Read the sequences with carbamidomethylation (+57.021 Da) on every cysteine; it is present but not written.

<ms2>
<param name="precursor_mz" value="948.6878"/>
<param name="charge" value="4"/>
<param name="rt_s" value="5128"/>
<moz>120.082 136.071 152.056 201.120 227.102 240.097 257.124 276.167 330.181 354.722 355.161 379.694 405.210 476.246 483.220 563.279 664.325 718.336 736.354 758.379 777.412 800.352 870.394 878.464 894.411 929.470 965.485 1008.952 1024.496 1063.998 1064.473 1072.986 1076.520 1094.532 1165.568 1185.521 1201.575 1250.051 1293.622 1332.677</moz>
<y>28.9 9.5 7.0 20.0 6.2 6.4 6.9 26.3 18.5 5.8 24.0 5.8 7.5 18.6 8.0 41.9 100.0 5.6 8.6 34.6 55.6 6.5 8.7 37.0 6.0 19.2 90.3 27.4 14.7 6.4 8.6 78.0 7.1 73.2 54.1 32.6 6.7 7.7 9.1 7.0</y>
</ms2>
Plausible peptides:
  LSFASETPLEKEPHS(ph)PADQPEQQAESTLTSAETR: 0.85
  something else: 0.15
Modifications: phosphorylation on S15
Formula: C157H248N43O64P
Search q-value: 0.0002
Organism: Homo sapiens
Labelled peaks: imm F 120.082, b2 201.120, internal EP 227.102, internal QQ 257.124, y2 276.167, b3-H2O 330.181, internal QPE 355.161, y3 405.210, y4 476.246, internal QPEQ 483.220, y5 563.279, y6 664.325, b7-H2O 718.336, b7 736.354, y7 777.412, y8 878.464, y9 965.485, b18^2 1008.952, b19-NH3^2 1064.473, b19^2 1072.986, y10-H2O 1076.520, y10 1094.532, y11 1165.568, b22^2 1250.051, y12 1293.622, b12 1332.677

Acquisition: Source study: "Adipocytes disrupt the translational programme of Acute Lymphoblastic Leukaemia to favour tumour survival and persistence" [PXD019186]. The sample analysed here came from Homo sapiens. The sample: strain: Nalm-6; material: leukaemia cells isolated from co-culture; health: acute lymphoblastic leukaemia; medium: RPMI 1640 with 10% FBS; extract: phosphopeptides (TiO2 enrichment). Digestion enzyme: trypsin. Instrument: Q Exactive.